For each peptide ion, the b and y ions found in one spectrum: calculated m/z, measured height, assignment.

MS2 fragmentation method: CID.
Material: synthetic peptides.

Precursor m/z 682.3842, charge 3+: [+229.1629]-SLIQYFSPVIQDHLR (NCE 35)
288.20|30 y2+
317.20|10 b1+
334.68|10 y5++
391.22|60 y6++
425.26|100 y3+
430.29|60 b2+
440.75|20 y7++
489.28|999 y8++
532.80|490 y9++
540.29|130 y4+
543.37|140 b3+
606.33|140 y10++
668.35|220 y5+
671.43|500 b4+
781.43|200 y6+
834.49|410 b5+
880.50|170 y7+
977.55|460 y8+
981.56|160 b6+
1064.58|210 y9+
1068.59|250 b7+
1211.65|30 y10+
1264.71|20 b9+

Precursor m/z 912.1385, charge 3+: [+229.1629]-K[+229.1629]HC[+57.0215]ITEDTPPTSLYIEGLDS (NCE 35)
391.18|12 y4+
499.30|35 b4++
520.22|70 y5+
549.83|23 b5++
587.43|35 b1+
614.35|58 b6++
633.31|70 y6+
671.86|267 b7++
722.39|441 b8++
724.49|23 b2+
770.91|81 b9++
796.37|128 y7+
819.44|46 b10++
869.96|151 b11++
884.52|221 b3+
913.48|23 b12++
970.02|755 b13++
996.49|12 y9+
997.60|12 b4+
1051.55|999 b14++
1074.49|12 y19++
1108.10|778 b15++
1172.62|407 b16++
1194.59|23 y11+
1201.13|256 b17++
1257.67|46 b18++
1291.64|116 y12+
1342.72|46 b7+
1392.69|12 y13+
1443.77|23 b8+

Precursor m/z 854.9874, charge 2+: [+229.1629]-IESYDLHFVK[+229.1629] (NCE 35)
343.25|90 b1+
376.28|440 y1+
472.30|180 b2+
475.34|320 y2+
494.29|20 y6++
544.28|90 b7++
559.33|90 b3+
575.83|20 y7++
617.82|60 b8++
619.34|130 y8++
622.41|330 y3+
667.35|30 b9++
683.86|70 y9++
722.39|70 b4+
759.47|330 y4+
837.42|999 b5+
872.56|509 y5+
950.50|270 b6+
987.58|100 y6+
1087.56|270 b7+
1150.65|60 y7+
1234.63|200 b8+
1237.68|130 y8+
1333.70|170 b9+
1366.72|100 y9+

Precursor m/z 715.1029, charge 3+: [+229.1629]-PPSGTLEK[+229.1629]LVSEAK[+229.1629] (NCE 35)
376.28|599 y1+
447.31|450 y2+
511.31|50 b3+
568.33|100 b4+
576.36|200 y3+
616.90|649 y7++
634.88|549 b8++
663.39|999 y4+
669.38|150 b5+
681.42|400 y8++
691.43|899 b9++
737.97|200 y9++
740.96|849 b10++
762.46|450 y5+
782.46|100 b6+
784.48|599 b11++
788.49|200 y10++
817.00|150 y11++
849.00|400 b12++
860.52|150 y12++
875.54|300 y6+
884.52|400 b13++
909.04|949 y13++
911.50|300 b7+

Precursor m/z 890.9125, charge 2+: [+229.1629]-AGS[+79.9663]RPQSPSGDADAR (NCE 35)
301.21|40 b1+
358.23|40 b2+
361.18|30 y3+
394.68|10 y8++
432.22|629 y4+
438.20|10 y9++
502.23|10 y10++
525.23|20 b3+
547.25|40 y5+
550.75|10 y11++
589.28|30 b9++
604.27|160 y6+
617.79|90 b10++
628.80|100 y12++
675.31|50 b11++
681.33|210 b4+
691.30|80 y7+
710.82|40 b12++
712.30|20 y13++
740.81|30 y14++
768.34|100 b13++
778.38|20 b5+
788.35|410 y8+
803.86|130 b14++
875.39|90 y9+
906.44|50 b6+
993.47|40 b7+
1090.52|20 b8+
1100.50|320 y11+
1177.56|20 b9+
1234.58|80 b10+
1256.60|90 y12+
1349.60|849 b11+
1420.64|50 b12+
1423.60|20 y13+
1480.62|20 y14+
1535.67|999 b13+
1606.71|60 b14+

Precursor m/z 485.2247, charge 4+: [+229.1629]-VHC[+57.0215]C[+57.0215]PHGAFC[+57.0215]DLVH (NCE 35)
156.08|418 y1+
184.62|10 y3++
233.65|112 b2++
242.13|10 y4++
255.15|82 y2+
313.67|41 b3++
322.15|122 y5++
329.24|112 b1+
340.83|285 b6+++
359.84|826 b7+++
368.23|133 y3+
383.51|612 b8+++
384.85|51 y10+++
393.68|133 b4++
395.68|265 y6++
431.20|61 y7++
432.54|214 b9+++
438.19|153 y11+++
442.21|92 b5++
459.71|82 y8++
466.30|275 b2+
491.53|31 y12+++
510.74|408 b6++
524.22|744 b11+++
528.24|71 y9++
537.22|61 y13+++
539.25|357 b7++
561.92|285 b12+++
574.77|581 b8++
576.77|82 y10++
594.94|224 b13+++
626.33|71 b3+
643.29|316 y5+
648.30|591 b9++
656.78|143 y11++
728.32|82 b10++
736.80|235 y12++
786.36|999 b4+
790.36|214 y6+
805.33|41 y13++
842.37|693 b12++
861.39|31 y7+
918.41|41 y8+

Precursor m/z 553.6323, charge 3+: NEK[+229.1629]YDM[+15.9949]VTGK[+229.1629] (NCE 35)
244.09|30 b2+
267.68|10 y3++
301.18|40 b3++
317.21|10 y4++
376.28|140 y1+
382.71|20 b4++
390.73|70 y5++
433.30|519 y2+
440.22|60 b5++
448.24|50 y6++
513.74|230 b6++
529.77|70 y7++
534.34|999 y3+
563.28|190 b7++
601.35|130 b3+
613.80|270 b8++
633.41|280 y4+
642.31|50 b9++
708.40|130 y8++
764.41|80 b4+
780.45|60 y5+
879.44|100 b5+
895.48|30 y6+
1026.48|10 b6+

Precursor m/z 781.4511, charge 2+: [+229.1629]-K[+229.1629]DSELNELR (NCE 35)
288.20|210 y2+
417.25|20 y3+
459.77|30 b4++
516.31|20 b5++
531.29|20 y4+
573.33|100 b6++
587.43|120 b1+
637.85|300 b7++
644.37|280 y5+
694.40|210 b8++
702.46|999 b2+
773.42|40 y6+
789.49|20 b3+
860.45|779 y7+
918.53|260 b4+
975.47|120 y8+
1031.61|30 b5+
1145.66|80 b6+
1274.70|360 b7+
1387.78|140 b8+

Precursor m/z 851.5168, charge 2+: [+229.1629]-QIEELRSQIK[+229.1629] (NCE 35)
376.28|270 y1+
489.36|290 y2+
543.31|140 b7++
600.36|190 b3+
607.34|60 b8++
617.42|50 y3+
663.88|70 b9++
672.91|30 y9++
842.48|999 b5+
1085.62|400 b7+
1213.67|230 b8+
1326.76|160 b9+
1344.80|80 y9+